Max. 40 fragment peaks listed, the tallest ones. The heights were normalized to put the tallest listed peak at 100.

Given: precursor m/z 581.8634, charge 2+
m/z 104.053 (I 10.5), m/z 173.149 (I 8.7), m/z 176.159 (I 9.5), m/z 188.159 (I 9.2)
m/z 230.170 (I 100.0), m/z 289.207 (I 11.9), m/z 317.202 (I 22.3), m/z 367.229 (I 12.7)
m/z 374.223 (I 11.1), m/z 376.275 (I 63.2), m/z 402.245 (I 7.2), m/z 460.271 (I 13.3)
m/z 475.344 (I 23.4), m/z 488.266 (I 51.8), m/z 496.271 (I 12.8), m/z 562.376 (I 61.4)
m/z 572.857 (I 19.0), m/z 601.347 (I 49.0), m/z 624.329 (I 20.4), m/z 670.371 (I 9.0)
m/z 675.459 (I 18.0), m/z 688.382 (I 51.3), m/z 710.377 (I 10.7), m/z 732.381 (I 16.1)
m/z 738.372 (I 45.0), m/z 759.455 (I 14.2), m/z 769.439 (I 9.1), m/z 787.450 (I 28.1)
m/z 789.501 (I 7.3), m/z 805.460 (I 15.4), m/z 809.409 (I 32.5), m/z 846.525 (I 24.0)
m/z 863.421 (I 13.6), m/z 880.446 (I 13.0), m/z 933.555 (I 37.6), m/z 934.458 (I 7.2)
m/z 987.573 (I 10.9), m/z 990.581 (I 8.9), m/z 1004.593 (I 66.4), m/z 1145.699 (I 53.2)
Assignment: [TMT6plex]-SGNISVK[TMT6plex] (99%)
Modified residues: a TMT 6/10/11-plex tag on the N-terminus and a TMT 6/10/11-plex tag on K7; Elemental formula: C45[13C]8H93N11[15N]2O15; Calculated mass: 1161.7123 Da; Error: -0.1 ppm; Share of listed intensity explained: 58%; Cleavages seen: 6 of 6; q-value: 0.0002; Source protein: Flotillin-like protein FloA (floA, Q99TS3); Location: 291-297; Species: Staphylococcus aureus; Order not shown by the fragments: none
Fragment ions:
  230.170 whole tag
  289.207 a1
  317.202 b1
  374.223 b2
  376.275 y1
  460.271 a3
  475.344 y2
  488.266 b3
  562.376 y3
  572.857 precursor-H2O 2+
  601.347 b4
  670.371 b5-H2O
  675.459 y4
  688.382 b5
  759.455 a6
  769.439 b6-H2O
  787.450 b6
  789.501 y5
  846.525 y6

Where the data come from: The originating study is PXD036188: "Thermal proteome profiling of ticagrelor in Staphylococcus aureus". Sample origin: Staphylococcus aureus. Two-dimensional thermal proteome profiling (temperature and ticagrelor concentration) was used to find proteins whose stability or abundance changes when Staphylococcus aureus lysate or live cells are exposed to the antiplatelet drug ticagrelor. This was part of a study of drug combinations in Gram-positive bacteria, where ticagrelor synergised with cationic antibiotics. Digestion enzyme: trypsin. Instrument: Q Exactive.